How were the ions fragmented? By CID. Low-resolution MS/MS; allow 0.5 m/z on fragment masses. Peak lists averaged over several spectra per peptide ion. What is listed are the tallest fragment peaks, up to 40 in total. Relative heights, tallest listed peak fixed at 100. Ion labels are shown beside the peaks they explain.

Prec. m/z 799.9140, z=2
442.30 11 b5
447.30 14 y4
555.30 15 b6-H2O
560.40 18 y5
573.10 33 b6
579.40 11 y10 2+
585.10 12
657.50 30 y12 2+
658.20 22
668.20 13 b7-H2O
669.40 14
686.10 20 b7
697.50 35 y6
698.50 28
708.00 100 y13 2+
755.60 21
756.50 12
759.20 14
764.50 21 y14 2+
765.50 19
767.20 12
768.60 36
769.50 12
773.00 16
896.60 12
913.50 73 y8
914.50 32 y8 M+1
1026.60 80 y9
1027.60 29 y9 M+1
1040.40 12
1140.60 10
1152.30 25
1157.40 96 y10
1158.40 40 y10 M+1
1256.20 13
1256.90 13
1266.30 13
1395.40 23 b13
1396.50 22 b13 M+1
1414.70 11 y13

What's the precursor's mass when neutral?
That works out to 1597.813 Da: (m/z − 1.00728) × 2.

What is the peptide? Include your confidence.
AITGVMIESHLNEGK
Certainty: 99%